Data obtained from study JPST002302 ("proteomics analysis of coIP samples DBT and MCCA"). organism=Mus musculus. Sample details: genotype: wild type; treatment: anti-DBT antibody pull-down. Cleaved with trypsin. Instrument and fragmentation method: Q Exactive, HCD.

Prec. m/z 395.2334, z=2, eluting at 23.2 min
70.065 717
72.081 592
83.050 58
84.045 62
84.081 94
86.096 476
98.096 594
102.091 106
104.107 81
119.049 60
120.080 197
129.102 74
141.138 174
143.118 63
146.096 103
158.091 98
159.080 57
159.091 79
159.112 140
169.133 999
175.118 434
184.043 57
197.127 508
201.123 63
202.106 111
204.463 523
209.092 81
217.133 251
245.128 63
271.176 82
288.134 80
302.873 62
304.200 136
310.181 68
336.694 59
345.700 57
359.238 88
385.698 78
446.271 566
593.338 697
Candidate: [+26.0157]-VAFSALR (good)
Calculated mass: 788.4545 Da; Matched intensity: 60%; Bond coverage: 4 of 6; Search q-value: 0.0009; Observed mass: 788.452 Da
Interpreted peaks:
imm(V) 72.08
imm(L/I) 86.10
a1+ 98.10
imm(F) 120.08
y1-NH3+ 158.09
a2+ 169.13
y1+ 175.12
b2+ 197.13
y2-NH3+ 271.18
y3+ 359.24
y4+ 446.27
y5+ 593.34